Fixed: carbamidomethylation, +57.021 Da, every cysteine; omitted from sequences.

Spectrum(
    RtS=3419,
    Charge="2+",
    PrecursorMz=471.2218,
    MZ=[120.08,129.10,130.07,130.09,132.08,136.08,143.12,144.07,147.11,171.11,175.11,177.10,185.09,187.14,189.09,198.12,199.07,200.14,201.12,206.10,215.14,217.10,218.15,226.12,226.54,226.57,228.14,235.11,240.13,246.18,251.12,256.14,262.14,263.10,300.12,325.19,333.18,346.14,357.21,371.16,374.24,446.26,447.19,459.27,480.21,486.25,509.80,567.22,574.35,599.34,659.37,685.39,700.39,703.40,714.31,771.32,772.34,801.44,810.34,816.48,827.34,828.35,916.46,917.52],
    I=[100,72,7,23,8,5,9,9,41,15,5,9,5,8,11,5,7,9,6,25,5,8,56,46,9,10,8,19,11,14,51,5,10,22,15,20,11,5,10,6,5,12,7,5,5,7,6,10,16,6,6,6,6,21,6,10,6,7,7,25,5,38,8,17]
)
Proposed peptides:
- LGGFSW(+31.99)DK, probability 90%
Elemental formula: C43H60N10O14
Intensity explained: 37%
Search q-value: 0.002
Protein match: ABC-type dipeptide transport system, periplasmic component (Ferpe_1837, H9UEE5)
Taxon: Fervidobacterium pennivorans
Precursor neutral mass: 940.429 Da
Order taken from the database: F4-S5
Fragment matches: 147.11 y1; 262.14 y2; 480.21 y3; 714.31 y5; 771.32 y6; 828.35 y7; 171.11 b2; 228.14 b3; 129.10 y1-H2O; 130.09 y1-NH3; 810.34 y7-H2O; 143.12 a2; 200.14 a3; 120.08 imm F

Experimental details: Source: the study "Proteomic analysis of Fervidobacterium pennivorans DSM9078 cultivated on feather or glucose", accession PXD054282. Sampled organism(s): Fervidobacterium pennivorans DSM 9078. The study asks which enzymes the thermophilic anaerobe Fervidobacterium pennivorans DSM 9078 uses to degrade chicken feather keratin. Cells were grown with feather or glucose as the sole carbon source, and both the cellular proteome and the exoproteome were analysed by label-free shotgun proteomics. Proteins were extracted by bead-beating, briefly run into SDS-PAGE as a single band, alkylated and digested with trypsin. Peptides were analysed on an Orbitrap Exploris 480 in data-dependent mode and quantified by spectral counting. Conditions of this sample: strain: DSM 9078; genome: CP003260. Enzymatic digestion was performed using trypsin. The spectra were recorded on Orbitrap Exploris 480.